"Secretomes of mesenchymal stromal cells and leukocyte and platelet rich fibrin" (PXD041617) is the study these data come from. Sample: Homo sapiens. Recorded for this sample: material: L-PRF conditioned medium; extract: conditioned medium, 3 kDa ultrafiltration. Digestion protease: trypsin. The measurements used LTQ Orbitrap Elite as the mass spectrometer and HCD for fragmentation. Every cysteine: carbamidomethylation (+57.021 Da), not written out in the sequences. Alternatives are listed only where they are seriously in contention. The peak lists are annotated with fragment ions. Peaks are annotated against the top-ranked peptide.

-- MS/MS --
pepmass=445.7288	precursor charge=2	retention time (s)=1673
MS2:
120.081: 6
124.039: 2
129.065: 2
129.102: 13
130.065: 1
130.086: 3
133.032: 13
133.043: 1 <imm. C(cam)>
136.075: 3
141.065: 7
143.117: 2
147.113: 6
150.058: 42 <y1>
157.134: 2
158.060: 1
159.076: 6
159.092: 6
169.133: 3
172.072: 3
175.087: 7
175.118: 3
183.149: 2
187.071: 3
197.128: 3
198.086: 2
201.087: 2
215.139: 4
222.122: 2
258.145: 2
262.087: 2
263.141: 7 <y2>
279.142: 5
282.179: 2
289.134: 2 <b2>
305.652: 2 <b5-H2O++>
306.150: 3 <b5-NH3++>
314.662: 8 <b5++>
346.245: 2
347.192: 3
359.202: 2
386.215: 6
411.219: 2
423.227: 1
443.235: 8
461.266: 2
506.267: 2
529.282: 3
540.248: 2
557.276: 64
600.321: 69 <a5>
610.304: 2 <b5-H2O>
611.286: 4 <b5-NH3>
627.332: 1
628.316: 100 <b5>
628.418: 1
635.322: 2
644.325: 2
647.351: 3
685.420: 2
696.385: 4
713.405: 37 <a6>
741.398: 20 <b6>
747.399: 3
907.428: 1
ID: KCEPIIM (prob. 75%)
Precursor neutral mass: 889.443 Da